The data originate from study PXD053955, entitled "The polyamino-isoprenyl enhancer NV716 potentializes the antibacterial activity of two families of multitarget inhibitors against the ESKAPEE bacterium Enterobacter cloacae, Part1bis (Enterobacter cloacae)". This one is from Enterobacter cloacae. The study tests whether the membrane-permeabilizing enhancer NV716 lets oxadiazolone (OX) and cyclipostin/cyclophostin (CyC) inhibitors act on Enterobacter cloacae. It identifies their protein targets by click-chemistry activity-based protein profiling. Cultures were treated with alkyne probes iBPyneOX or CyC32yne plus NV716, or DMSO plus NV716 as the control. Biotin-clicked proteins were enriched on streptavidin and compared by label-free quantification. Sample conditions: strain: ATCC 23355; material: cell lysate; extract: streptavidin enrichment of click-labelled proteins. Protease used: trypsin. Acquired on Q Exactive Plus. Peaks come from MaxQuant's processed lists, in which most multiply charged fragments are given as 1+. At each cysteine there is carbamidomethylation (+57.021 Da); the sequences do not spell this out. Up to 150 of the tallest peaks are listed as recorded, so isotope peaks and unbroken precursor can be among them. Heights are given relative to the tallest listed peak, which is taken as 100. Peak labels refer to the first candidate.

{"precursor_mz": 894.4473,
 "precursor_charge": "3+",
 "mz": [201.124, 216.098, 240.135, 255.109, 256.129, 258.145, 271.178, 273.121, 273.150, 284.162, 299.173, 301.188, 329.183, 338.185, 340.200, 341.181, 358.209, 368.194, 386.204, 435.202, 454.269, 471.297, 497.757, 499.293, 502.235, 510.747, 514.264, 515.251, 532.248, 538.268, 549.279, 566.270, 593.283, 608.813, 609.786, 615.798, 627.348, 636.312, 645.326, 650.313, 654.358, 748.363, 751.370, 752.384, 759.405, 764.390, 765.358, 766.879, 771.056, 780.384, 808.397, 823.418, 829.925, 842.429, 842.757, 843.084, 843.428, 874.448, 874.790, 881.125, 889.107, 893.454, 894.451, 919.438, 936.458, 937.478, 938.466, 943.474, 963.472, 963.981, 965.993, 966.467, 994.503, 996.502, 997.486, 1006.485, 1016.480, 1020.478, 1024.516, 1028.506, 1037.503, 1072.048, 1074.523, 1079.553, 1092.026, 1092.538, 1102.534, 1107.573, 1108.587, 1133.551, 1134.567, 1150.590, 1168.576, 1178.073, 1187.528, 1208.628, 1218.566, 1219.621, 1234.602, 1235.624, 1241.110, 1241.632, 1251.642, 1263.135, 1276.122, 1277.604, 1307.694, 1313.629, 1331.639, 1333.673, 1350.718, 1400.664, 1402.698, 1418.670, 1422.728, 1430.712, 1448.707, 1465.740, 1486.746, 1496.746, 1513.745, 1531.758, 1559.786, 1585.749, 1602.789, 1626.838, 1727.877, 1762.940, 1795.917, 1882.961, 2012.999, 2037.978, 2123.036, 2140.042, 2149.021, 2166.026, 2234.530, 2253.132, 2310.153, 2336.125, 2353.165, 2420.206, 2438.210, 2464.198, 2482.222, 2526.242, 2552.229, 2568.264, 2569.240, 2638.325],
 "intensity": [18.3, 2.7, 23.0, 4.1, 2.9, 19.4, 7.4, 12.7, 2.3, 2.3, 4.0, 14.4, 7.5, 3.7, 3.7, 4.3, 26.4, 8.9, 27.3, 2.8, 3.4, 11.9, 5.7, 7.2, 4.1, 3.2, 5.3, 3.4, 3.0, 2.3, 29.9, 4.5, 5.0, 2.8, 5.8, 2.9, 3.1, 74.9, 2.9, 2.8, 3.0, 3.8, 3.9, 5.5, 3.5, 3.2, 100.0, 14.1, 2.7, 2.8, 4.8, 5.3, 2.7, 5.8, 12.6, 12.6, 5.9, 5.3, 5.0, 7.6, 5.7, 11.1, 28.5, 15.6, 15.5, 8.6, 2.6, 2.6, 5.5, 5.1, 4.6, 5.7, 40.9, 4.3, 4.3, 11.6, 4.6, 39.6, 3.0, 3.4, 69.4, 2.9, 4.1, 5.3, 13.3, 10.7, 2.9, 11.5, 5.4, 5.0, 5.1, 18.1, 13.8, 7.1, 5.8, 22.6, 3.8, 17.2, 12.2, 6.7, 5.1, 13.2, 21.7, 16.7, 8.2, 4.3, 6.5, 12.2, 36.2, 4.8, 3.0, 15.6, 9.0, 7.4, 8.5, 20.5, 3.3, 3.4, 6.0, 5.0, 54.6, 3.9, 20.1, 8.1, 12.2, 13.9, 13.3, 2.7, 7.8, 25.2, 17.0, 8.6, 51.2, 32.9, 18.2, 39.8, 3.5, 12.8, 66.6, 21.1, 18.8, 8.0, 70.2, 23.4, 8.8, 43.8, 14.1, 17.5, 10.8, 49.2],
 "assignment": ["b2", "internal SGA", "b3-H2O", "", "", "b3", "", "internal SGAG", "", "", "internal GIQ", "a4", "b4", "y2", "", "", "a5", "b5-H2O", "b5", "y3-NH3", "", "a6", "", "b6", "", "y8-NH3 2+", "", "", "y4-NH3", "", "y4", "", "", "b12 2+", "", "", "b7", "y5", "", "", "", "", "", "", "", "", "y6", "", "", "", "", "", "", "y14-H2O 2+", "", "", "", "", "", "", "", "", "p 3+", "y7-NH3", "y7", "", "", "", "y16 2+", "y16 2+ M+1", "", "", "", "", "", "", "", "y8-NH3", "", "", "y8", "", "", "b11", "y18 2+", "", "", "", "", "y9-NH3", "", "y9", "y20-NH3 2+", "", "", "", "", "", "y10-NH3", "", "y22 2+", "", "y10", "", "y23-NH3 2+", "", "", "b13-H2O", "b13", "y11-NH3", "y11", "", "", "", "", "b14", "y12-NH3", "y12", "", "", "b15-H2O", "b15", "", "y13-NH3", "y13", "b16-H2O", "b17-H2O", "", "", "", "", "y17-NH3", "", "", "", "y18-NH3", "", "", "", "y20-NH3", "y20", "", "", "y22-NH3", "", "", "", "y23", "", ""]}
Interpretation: ISGAGIQESHVHDVTITK(carb)ESPNYR - 90%
Mods: carbamylation on K18 | Theoretical neutral mass: 2680.3205 Da | Mass error: -0.2 ppm | Matched intensity: 52% | Backbone bonds with an ion: 19 of 23 | Protein's organism: Enterobacter cloacae | Residues the ladder does not order: S9-V11, P21-N22, Y23-R24